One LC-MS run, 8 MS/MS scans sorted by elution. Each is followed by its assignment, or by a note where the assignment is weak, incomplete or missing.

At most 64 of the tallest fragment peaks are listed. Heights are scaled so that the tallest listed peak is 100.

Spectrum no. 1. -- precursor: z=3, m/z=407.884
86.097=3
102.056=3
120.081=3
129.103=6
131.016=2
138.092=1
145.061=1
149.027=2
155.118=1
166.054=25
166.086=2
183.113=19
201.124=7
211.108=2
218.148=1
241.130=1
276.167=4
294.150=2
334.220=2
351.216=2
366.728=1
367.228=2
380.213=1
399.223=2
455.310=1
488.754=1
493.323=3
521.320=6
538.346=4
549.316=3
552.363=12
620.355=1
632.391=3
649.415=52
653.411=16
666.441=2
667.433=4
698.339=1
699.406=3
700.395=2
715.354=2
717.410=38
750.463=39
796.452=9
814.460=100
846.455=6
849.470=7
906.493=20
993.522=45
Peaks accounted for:
ion	m/z
Imm-L/I	86.097
a1	102.056
Imm-F	120.081
y1	166.086
a2	201.124
b2-H2O	211.108
y10-NH3++	488.754
y5	549.316
y8	849.470
y9	906.493
y10	993.522
Top hit: EVSGGSRGGRIF [0.90]
Elemental formula: C51H84N18O17
Protein: Sortilin (SORT1, Q99523)
Protein's organism: Homo sapiens
Residues the ladder does not order: E1-V2, G5-R7, G8-I11

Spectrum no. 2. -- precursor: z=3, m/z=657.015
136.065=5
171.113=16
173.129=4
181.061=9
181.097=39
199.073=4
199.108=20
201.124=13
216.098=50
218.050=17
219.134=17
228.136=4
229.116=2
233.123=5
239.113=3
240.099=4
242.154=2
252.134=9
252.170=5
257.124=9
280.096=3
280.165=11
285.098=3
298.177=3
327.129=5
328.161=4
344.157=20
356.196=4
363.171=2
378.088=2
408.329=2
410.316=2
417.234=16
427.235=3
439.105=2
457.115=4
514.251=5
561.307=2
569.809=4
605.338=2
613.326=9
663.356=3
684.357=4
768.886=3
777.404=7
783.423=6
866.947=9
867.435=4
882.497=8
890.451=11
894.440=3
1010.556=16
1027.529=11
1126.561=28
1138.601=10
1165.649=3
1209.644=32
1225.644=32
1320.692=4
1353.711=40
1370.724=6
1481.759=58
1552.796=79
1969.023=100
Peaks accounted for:
ion	m/z
int. PT-CO	171.113
int. PT-H2O	181.097
b2-NH3	199.073
int. PT	199.108
y2-H2O	201.124
b2	216.098
y2	219.134
int. VQ	228.136
int. QQ	257.124
int. PTV-H2O	280.165
int. PTV	298.177
b3-NH3	327.129
int. QQA	328.161
b3	344.157
int. VQQ	356.196
y4	417.234
b10++	514.251
b12++	613.326
b17-H2O++	866.947
b17-NH3++	867.435
b9	890.451
b12	1225.644
b13	1353.711
b14	1481.759
b15	1552.796
parent	1969.023
Top hit: SQQPAGHAIHVVQQAPTVT [0.99]
Elemental formula: C85H137N27O27
Protein: Forkhead box protein K1 (FOXK1, P85037)
Protein's organism: Homo sapiens
Residues the ladder does not order: S1-Q2, P4-I9, P16-T17, V18-T19

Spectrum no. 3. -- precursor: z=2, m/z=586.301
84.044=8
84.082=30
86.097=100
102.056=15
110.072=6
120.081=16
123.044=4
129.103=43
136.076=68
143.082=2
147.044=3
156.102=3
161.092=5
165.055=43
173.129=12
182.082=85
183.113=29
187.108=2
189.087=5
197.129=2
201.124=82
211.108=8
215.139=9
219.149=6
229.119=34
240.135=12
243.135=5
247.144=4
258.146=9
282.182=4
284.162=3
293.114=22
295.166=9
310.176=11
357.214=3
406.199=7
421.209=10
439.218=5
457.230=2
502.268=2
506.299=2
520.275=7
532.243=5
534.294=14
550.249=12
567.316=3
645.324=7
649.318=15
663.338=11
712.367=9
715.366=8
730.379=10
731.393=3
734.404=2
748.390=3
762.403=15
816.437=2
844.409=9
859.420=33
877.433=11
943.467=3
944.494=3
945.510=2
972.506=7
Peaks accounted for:
ion	m/z
Imm-E-H2O	84.044
Imm-K-NH3	84.082
Imm-L/I	86.097
a1	102.056
Imm-Y	136.076
y1	182.082
a2	201.124
b2-H2O	211.108
int. EI-CO	215.139
b2	229.119
int. EK-H2O	240.135
int. EI	243.135
int. EK	258.146
b5-H2O++	284.162
int. YE	293.114
y2	295.166
b3-H2O	310.176
int. VEK	357.214
y3-H2O	406.199
int. EKY	421.209
b7++	439.218
b4	457.230
int. VEKY	520.275
int. KYEI	534.294
int. EKYE	550.249
b5-H2O	567.316
y5	715.366
b6-H2O	730.379
b6	748.390
y6	844.409
b7-H2O	859.420
b7	877.433
b8-H2O	972.506
Top hit: EVVEKYEIY [0.95]
Elemental formula: C55H82N10O18
Protein: Kinetochore protein Nuf2 (NUF2, Q9BZD4)
Protein's organism: Homo sapiens
Residues the ladder does not order: E1-V2, K5-Y6

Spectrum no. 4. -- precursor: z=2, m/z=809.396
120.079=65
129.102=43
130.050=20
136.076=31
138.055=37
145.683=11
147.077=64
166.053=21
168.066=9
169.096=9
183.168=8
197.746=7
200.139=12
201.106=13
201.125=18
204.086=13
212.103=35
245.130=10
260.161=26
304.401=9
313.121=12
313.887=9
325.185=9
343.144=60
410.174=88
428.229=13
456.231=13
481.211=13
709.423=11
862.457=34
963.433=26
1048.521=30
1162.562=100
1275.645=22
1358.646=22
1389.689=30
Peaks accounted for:
ion	m/z
y1-NH3	130.050
y1	147.077
a2	201.106
int. PN	212.103
y2	260.161
int. PNL	325.185
b3	343.144
b4	456.231
y7	862.457
y9	1048.521
y10	1162.562
y11	1275.645
y12	1389.689
Top hit: MPNLNADQRNGFIQ [0.99]
Elemental formula: C68H108N22O22S
Protein: Immunoglobulin G-binding protein A (spa, P38507)
Protein's organism: Staphylococcus aureus
Residues the ladder does not order: M1-P2, A6-D7, Q8-F12

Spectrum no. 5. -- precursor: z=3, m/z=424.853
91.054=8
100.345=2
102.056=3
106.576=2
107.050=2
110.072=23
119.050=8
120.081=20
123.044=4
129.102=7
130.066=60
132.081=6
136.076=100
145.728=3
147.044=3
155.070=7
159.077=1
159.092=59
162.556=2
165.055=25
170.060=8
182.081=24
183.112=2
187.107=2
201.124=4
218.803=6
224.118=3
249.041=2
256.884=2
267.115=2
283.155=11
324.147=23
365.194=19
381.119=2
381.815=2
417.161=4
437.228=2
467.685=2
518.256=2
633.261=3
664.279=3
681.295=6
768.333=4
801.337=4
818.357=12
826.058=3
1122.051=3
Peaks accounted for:
ion	m/z
Imm-E	102.056
Imm-H	110.072
Imm-Y	136.076
Imm-W	159.092
y1	182.081
b2	324.147
b3	437.228
b5	681.295
b6	818.357
Top hit: WHIEDHWSY [0.90]
Elemental formula: C61H73N15O16
Residues the ladder does not order: W1-H2, E4-D5, W7-S8

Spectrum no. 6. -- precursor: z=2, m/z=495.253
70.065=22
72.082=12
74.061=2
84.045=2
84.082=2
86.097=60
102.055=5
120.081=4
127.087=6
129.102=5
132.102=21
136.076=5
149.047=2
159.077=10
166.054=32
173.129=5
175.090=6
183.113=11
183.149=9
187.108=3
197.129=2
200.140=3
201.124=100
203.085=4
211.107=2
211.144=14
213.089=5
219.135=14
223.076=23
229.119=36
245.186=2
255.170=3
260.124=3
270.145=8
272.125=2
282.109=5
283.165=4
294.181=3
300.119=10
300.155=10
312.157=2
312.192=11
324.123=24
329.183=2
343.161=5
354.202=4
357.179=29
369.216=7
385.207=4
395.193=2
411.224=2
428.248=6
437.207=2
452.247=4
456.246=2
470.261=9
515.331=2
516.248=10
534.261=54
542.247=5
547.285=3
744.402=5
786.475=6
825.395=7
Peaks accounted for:
ion	m/z
Imm-P	70.065
Imm-V	72.082
Imm-T	74.061
Imm-L/I	86.097
y1-CH4SO	102.055
y2-CH4SO	159.077
y1	166.054
int. PL-CO	183.149
int. VP	197.129
a2	201.124
b2-H2O	211.107
int. PL	211.144
y2	223.076
b2	229.119
y3-CH4SO	260.124
int. PLT-H2O	294.181
b3	300.155
int. PLT	312.192
y3	324.123
a4	329.183
b4	357.179
int. PLTG	369.216
a5	428.248
y4	437.207
b5	456.246
y5-CH4SO	470.261
y5-H2O	516.248
y5	534.261
Top hit: DLAGVPLTGM(ox) [0.99]
Elemental formula: C42H72N10O15S
Residues the ladder does not order: D1-L2

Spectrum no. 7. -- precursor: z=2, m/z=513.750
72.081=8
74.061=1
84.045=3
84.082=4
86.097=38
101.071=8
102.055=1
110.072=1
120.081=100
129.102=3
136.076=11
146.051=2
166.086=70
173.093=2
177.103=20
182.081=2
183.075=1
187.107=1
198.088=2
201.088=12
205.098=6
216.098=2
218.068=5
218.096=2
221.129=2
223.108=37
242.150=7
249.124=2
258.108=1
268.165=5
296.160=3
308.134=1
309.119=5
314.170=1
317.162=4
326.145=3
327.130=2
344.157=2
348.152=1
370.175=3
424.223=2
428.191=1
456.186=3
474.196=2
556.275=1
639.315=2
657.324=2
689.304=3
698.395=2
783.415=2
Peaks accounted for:
ion	m/z
Imm-T	74.061
Imm-E-H2O	84.045
Imm-L/I	86.097
Imm-Q	101.071
a1	102.055
Imm-F	120.081
y1	166.086
a2	173.093
b2-H2O	183.075
int. GGT-H2O	198.088
b2	201.088
y2-H2O	205.098
int. GGT	216.098
int. TF-CO	221.129
y2	223.108
int. IQ	242.150
int. TF	249.124
b3-H2O	296.160
b3	314.170
int. QGGT	344.157
y3	370.175
b4-H2O	424.223
b6	556.275
b7-H2O	639.315
b7	657.324
Top hit: EAIQGGTFGF [0.95]
Elemental formula: C47H67N11O15
Protein: Importin subunit alpha-3 (KPNA4, O00629)
Protein's organism: Homo sapiens
Residues the ladder does not order: E1-A2, Q4-G6

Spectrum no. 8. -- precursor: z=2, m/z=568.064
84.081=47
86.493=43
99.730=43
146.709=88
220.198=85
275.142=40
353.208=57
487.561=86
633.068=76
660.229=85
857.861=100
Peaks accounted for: -
Top hit: not identified

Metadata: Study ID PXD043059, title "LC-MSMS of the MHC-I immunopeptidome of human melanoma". This one is from Homo sapiens. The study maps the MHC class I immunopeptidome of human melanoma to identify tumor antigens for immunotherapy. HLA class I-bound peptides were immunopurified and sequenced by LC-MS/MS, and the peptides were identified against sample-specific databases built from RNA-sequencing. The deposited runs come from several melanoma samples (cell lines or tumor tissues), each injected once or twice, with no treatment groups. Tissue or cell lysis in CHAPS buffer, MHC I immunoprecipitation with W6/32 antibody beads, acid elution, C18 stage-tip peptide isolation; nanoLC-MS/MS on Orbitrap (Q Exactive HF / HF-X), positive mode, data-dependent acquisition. Conditions of this sample: extract: MHC class I immunoprecipitated peptides. Note that the peptides were measured with no protease digestion.